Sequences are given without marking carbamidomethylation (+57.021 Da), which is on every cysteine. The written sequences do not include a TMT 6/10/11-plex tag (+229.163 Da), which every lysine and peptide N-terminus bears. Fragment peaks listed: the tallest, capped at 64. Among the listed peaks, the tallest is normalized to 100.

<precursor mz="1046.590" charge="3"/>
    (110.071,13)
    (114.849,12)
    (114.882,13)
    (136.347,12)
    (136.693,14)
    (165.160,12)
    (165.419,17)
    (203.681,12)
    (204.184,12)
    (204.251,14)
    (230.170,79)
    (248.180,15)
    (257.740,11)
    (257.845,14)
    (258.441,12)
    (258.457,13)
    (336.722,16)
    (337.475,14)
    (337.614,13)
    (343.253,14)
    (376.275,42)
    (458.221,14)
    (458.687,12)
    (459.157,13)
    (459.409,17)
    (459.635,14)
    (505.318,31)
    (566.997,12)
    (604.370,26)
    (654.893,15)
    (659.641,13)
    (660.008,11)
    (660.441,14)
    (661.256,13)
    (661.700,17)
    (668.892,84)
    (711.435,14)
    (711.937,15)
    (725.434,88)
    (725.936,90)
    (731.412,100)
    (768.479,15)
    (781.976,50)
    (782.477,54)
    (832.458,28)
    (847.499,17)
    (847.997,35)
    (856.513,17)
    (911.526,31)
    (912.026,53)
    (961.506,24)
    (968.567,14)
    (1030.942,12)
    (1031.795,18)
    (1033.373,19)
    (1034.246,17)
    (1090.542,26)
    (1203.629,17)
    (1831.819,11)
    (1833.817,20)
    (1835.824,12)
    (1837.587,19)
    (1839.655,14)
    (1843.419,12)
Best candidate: ICKPLHELIMQLLEETPEEK 0.99
PTMs: only the fixed ones; Theoretical neutral mass: 3136.7485 Da; Bonds covered: 14 of 19; Protein match: Platelet-activating factor acetylhydrolase IB subunit alpha2 (Pafah1b2, Q61206); Protein positions: 205-224; Taxon: Mus musculus; Precursor neutral mass: 3136.748 Da; Stretches of unproven order: C2-H6, P17-E18
Ions assigned:
mz,ion
110.071,immonium H
230.170,cleaved tag
343.253,b(1)
376.275,y(1)
505.318,y(2)
604.370,b(6)++
668.892,b(7)++
725.434,b(8)++
725.936,b(8)++ isotope
731.412,y(4)
781.976,b(9)++
782.477,b(9)++ isotope
832.458,y(5)
847.499,b(10)++
911.526,b(11)++
912.026,b(11)++ isotope
961.506,y(6)
1090.542,y(7)
1203.629,y(8)

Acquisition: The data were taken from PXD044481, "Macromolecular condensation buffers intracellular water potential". This sample is of Mus musculus origin. The sample: material: primary lung fibroblasts; tmt channels: control, hypoosmotic, hyperosmotic, low temperature, high temperature (duplicates) mixed in one run. Proteins were cut into peptides with trypsin. Note that the data were acquired on Q Exactive with HCD fragmentation.